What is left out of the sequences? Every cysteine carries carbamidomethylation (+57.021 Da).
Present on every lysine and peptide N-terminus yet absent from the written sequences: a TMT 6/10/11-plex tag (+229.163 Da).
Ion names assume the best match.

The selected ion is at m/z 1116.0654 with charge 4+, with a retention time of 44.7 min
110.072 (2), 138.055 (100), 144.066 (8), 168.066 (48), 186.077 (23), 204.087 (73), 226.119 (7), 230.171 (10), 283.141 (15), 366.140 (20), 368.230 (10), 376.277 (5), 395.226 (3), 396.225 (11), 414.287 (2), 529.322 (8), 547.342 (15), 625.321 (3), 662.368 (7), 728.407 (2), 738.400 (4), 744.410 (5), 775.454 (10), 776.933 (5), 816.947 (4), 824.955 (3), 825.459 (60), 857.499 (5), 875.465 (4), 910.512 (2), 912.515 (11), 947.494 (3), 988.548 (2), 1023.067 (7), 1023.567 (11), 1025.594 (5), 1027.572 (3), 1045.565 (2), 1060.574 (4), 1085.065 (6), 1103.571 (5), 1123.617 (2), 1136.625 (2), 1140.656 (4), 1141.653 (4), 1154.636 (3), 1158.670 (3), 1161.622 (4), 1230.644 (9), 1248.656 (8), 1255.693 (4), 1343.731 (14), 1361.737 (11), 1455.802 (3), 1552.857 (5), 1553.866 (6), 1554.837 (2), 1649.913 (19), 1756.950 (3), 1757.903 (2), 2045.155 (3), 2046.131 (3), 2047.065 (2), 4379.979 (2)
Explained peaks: nothing assigned
Peptide: not identified

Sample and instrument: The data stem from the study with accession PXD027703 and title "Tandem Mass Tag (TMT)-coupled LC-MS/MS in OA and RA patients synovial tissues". Taxonomy: Homo sapiens. Enzyme: trypsin. Instrument used: Q Exactive. Fragmentation used: HCD.